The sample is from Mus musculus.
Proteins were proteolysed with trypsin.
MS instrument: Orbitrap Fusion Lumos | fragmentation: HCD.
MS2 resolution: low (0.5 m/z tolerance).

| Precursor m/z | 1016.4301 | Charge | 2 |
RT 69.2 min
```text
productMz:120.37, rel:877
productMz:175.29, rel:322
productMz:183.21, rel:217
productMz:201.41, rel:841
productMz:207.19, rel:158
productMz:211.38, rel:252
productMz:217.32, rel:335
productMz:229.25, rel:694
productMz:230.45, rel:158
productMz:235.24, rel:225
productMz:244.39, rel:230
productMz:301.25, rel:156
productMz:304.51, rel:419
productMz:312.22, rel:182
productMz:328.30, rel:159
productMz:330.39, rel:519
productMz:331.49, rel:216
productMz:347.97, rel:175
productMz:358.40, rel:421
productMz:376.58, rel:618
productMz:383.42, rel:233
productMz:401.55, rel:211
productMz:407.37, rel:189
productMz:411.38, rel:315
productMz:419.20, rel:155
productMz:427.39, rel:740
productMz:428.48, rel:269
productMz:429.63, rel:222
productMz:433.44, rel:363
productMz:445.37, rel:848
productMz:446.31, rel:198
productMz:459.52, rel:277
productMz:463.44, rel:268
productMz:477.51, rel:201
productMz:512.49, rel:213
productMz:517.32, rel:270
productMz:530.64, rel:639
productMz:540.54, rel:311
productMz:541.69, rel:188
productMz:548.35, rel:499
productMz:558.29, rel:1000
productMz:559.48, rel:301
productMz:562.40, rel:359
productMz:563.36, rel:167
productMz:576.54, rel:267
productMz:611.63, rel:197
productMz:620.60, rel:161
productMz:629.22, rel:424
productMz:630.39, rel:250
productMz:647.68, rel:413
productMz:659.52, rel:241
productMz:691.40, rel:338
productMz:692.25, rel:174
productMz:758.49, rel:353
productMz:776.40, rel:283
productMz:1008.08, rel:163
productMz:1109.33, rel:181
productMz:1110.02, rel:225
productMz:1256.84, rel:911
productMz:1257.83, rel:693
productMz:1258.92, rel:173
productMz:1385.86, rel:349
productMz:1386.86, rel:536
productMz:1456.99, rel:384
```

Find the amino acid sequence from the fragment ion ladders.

The precursor m/z of 1016.4301 at charge 2+ translates to a neutral mass of 2030.846 Da.

From the C-terminus, the y series, with water plus one proton (19.018) as its origin:
y1 175.29: +156.27 = R
y2 304.51: +129.22 = E
y3 433.44: +128.93 = E
y4 562.40: +128.96 = E
y5 691.40: +129.00 = E
y ion 1256.84: +565.44 = a stretch of undetermined residues
y ion 1385.86: +129.02 = E
y ion 1456.99: +71.13 = A
Intact peptide (MH+) less the final y ion: 574.86 = a stretch of undetermined residues

b series, read from the N-terminus, starting from a proton (1.007):
b2 229.25: +228.24 = tentatively D + L/I, or E + V, or M + P, or N + N, order unknown
b3 376.58: +147.33 = F
b4 463.44: +86.86 = S
b5 576.54: +113.10 = L/I
b6 647.68: +71.14 = A

These singly charged ions give only part of the sequence: (228.24 Da)FSLAE(565.44 Da)EEEER. L = Leu or Ile.

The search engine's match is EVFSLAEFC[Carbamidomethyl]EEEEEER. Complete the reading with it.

EV accounts for the 228.24 gap (calc. 228.111).
FC[Carbamidomethyl]EE accounts for the 565.44 gap (calc. 565.184).
Calculated mass 2030.842 Da; observed 2030.846 Da.

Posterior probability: 0.99
Fragment ions: 120.37 = Imm-F, 175.29 = y(1), 201.41 = a(2), 211.38 = b(2)-18, 229.25 = b(2), 304.51 = y(2), 358.40 = b(3)-18, 376.58 = b(3), 433.44 = y(3), 445.37 = b(4)-18, 446.31 = b(4)-18 M+1, 463.44 = b(4), 562.40 = y(4), 563.36 = y(4) M+1, 576.54 = b(5), 629.22 = y(9)^2, 647.68 = b(6), 691.40 = y(5), 692.25 = y(5) M+1, 1256.84 = y(9), 1257.83 = y(9) M+1, 1385.86 = y(10), 1456.99 = y(11)